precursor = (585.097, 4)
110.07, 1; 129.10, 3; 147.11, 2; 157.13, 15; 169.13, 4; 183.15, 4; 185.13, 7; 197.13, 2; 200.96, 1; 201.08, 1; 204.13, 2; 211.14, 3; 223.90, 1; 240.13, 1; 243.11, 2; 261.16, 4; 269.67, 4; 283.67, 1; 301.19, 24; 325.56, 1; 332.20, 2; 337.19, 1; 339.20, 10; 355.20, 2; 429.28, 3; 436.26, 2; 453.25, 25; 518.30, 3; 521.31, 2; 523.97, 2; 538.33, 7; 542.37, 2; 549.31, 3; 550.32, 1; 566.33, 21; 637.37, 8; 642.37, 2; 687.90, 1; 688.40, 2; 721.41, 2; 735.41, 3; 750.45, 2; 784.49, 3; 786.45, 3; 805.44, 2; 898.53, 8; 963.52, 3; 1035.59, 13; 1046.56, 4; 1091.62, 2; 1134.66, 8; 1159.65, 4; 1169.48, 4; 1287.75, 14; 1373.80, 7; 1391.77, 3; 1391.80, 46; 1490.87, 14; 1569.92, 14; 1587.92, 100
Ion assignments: y1 147.11; y2 204.13; y3 301.19; y4 429.28; y7 784.49; y8 898.53; y9 1035.59; y9²⁺ 518.30; y10 1134.66; y13 1391.80; y14 1490.87; y15 1587.92; b2 185.13; b6 637.37; b7 750.45; y1-H2O 129.10; y13-H2O 1373.80; y15-H2O 1569.92; a2 157.13; internal PV-CO 169.13; internal LP-CO 183.15; internal PV 197.13; internal LP 211.14; internal QN 243.11; internal PLQ 339.20; internal PVGT 355.20; internal PLQN 453.25; internal PLQNI 566.33; H immonium 110.07
Ranked matches:
1) ALPLQNIPVGTVVHNIELKPGK (confident)
Molecular formula: C107H181N29O29
Calculated monoisotopic mass: 2336.3580 Da
Share of listed intensity explained: 80%
Backbone bonds with an ion: 13 of 21
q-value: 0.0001
From protein: Large ribosomal subunit protein uL2 (rplB, P60431)
Protein positions: 129-150
Species: Staphylococcus aureus
Residues the ladder does not order: A1-L2, P3-N6, G10-V12, I16-L18

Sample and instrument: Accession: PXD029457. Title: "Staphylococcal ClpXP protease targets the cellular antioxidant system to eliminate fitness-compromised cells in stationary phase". The sample originates from Staphylococcus aureus. Peptides were generated by digestion with trypsin. Spectra were acquired on Orbitrap Fusion Lumos.